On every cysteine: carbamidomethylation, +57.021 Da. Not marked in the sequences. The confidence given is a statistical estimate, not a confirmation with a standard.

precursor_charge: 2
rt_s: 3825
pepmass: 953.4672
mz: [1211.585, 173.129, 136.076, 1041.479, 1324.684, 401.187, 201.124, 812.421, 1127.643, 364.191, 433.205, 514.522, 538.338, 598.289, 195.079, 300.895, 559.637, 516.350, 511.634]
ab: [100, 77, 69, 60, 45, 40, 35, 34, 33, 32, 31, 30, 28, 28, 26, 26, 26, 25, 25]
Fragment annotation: 812.421 y7 | 1041.479 y9 +ND | 1211.585 y10 +K(ac) | 1324.684 y11 +I | 201.124 b2 +SL | 364.191 b3 +Y | 598.289 b10^2+ | 433.205 b4-18 | 173.129 a2 | 136.076 Y immonium
Hits:
1. SLYSMIK(ac)NDTSGEYKK (0.90)
Modified residues: acetylation on K7 | Chemical formula: C83H132N20O29S | Mass error: +0.5 ppm | Share of listed intensity explained: 66% | Cleavages seen: 7 of 15 | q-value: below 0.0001 | Protein match: Annexin A6 (ANXA6, P08133) | Protein positions: 300-315 | Taxon: Homo sapiens | Precursor neutral mass: 1904.920 Da | Order taken from the database: S1-L2, S4-M5, N8-D9, S11-K16

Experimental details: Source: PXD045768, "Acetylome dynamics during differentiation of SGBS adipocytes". The sample under study is from Homo sapiens. The sample: strain: SGBS; material: differentiating adipocytes (cells); treatment: adipogenic differentiation; extract: acetyl-lysine immunoaffinity enriched peptides. Enzyme: trypsin. The spectra were recorded on Q Exactive HF.